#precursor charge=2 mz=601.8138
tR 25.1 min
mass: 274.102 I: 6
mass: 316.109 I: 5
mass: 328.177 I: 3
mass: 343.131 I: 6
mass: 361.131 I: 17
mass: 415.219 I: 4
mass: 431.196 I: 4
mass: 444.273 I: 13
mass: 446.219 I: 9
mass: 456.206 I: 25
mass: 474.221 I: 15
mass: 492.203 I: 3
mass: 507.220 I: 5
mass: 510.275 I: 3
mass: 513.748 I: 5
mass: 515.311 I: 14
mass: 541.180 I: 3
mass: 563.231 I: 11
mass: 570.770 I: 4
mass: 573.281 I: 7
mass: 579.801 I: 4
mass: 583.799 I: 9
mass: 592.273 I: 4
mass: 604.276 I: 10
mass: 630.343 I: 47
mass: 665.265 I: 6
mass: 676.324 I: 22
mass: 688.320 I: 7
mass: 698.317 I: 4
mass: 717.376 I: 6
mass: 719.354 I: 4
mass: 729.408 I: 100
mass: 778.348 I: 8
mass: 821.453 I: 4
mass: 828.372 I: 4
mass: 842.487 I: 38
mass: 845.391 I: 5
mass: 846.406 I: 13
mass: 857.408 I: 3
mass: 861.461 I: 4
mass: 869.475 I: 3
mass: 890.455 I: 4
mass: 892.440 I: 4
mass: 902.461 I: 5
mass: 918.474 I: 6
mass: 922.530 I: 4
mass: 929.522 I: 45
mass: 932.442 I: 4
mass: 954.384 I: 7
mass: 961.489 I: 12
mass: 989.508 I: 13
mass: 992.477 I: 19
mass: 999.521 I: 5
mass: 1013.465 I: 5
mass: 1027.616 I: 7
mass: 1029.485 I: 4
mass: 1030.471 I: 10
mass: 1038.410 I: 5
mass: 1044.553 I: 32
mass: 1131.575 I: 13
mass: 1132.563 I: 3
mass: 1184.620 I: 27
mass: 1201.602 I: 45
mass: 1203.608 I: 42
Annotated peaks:
274.102  b3
343.131  b4-H2O
361.131  b4
444.273  y4
446.219  a5
456.206  b5-H2O
474.221  b5
515.311  y5
573.281  b6
630.343  y6
688.320  b7
729.408  y7
828.372  b9-H2O
842.487  y8
929.522  y9
1044.553  y10
1131.575  y11
Peptide: ASDSLVDASPLK (prob. 99%)
PTMs: none
Calculated monoisotopic mass: 1201.6190 Da
Precursor error: -5.0 ppm
Matched intensity: 51%
Backbone bonds with an ion: 8 of 11
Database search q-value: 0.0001
Species: Periconia digitata
Observed mass: 1201.613 Da
Peptide ends: one end was not made by the enzyme

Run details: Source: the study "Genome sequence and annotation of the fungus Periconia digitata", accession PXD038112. The sample derives from Periconia digitata. Recorded for this sample: strain: Y3 (CNCM I-4278); material: mycelium. Peptides were generated by digestion with trypsin. MS instrument: timsTOF Pro.